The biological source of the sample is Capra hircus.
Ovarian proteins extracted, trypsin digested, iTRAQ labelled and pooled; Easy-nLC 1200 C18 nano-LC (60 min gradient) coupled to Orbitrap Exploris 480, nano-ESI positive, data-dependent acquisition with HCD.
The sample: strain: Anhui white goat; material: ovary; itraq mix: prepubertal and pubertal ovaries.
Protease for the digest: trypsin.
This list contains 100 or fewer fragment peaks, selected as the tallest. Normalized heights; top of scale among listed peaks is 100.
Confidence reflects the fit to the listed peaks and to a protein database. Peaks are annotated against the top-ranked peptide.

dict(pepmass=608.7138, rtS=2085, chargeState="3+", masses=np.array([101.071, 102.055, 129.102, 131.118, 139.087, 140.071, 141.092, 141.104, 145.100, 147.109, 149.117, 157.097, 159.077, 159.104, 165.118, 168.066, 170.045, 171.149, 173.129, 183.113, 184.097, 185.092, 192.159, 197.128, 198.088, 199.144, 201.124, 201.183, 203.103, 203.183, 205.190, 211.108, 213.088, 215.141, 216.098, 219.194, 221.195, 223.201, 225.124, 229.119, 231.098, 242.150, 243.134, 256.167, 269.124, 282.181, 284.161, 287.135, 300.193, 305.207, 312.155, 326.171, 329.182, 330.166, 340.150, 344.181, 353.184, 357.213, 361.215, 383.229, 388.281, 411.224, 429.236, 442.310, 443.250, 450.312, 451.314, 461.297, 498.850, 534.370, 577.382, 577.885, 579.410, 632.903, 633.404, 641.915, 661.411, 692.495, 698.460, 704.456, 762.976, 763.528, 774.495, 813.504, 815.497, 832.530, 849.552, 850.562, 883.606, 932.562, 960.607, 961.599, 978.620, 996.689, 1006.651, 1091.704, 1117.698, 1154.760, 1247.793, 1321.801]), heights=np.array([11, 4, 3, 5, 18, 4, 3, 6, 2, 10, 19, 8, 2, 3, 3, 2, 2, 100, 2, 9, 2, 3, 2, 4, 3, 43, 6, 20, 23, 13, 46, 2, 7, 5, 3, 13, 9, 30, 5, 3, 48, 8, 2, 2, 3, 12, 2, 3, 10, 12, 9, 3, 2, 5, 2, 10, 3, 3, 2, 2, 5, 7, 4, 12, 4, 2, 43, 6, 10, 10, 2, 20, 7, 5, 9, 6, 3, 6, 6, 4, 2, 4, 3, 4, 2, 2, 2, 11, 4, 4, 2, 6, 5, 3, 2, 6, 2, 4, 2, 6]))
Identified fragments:
mz,ion
451.314,y1 +K(+304.21)
883.606,y2 +K(+304.21)
442.310,y2^2+
996.689,y3 +L
498.850,y3^2+
534.370,y4^2+ +A
1154.760,y5 +S
577.885,y5^2+
641.915,y6^2+ +Q
698.460,y7^2+ +L
762.976,y8^2+ +E
813.504,y9^2+ +T
199.144,b2 +VV
300.193,b3 +T
429.236,b4 +E
632.903,y6-H2O^2+
633.404,y6-NH3^2+
282.181,b3-H2O
411.224,b4-H2O
171.149,a2
269.124,internal-QSA-H2O
287.135,internal-QSA
312.155,internal-VTE-H2O
326.171,internal-TEL-H2O
329.182,internal-LQS
330.166,internal-VTE
344.181,internal-TEL
443.250,internal-VTEL
704.456,internal-SALK(+304.21)
101.071,immonium Q
102.055,immonium E
Plausible peptides: {"VVTELQSALK(+304.21)K(+304.21)": "99%"}
PTMs: an iTRAQ 8-plex tag on K10 and an iTRAQ 8-plex tag on K11
Monoisotopic mass: 1823.1342 Da
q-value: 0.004
Source protein: Lipid-binding serum glycoprotein N-terminal domain-containing protein (A0A452FVB9)
Residues: 26-36
Order not fixed by the main ion series: none